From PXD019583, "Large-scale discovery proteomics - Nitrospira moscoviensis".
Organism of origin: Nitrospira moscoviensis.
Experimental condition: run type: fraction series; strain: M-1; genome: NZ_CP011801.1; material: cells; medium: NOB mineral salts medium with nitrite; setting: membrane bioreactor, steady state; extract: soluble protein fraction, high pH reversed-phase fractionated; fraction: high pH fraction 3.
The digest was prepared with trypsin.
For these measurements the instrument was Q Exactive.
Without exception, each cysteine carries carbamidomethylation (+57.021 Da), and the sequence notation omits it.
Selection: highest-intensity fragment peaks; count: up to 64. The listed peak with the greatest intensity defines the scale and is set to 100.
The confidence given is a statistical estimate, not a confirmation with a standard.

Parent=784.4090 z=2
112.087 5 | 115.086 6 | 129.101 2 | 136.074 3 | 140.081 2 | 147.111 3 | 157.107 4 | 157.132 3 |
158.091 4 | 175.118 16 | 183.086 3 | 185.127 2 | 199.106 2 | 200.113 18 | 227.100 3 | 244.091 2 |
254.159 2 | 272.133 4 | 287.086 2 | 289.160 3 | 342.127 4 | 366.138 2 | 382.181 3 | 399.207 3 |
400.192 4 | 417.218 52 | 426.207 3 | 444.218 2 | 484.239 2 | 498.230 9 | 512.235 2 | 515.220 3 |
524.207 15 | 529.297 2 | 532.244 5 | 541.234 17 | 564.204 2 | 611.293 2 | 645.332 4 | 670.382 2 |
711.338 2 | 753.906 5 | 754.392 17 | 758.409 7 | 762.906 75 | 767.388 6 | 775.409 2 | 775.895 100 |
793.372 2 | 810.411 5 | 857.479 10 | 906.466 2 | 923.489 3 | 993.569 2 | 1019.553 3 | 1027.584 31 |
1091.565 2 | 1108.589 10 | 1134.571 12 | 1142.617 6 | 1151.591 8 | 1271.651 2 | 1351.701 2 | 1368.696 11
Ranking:
1) [Carbamyl]-RPEDGIVLIDQNR | 0.90
Theoretical neutral mass: 1566.8114 Da
Mass error: -5.1 ppm
Share of listed intensity explained: 68%
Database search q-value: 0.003
Order not shown by the fragments: G5-I6
Ions assigned:
m/z 175.118: y1
m/z 289.160: y2
m/z 417.218: y3
m/z 532.244: y4
m/z 645.332: y5
m/z 758.409: y6
m/z 857.479: y7
m/z 1027.584: y9
m/z 1142.617: y10
m/z 1271.651: y11
m/z 1368.696: y12
m/z 200.113: b1
m/z 426.207: b3
m/z 541.234: b4
m/z 711.338: b6
m/z 810.411: b7
m/z 923.489: b8
m/z 1151.591: b10
m/z 157.107: y1-H2O
m/z 158.091: y1-NH3
m/z 272.133: y2-NH3
m/z 399.207: y3-H2O
m/z 400.192: y3-NH3
m/z 515.220: y4-NH3
m/z 524.207: b4-NH3
m/z 793.372: b7-NH3
m/z 906.466: b8-NH3
m/z 1019.553: b9-NH3
m/z 1134.571: b10-NH3
m/z 775.409: p-H2O^2+
m/z 775.895: p-NH3^2+
m/z 199.106: int(PE-CO)
m/z 227.100: int(PE)
m/z 244.091: int(DQ)
m/z 342.127: int(PED)
m/z 512.235: int(PEDGI)
m/z 112.087: R-NH3 immonium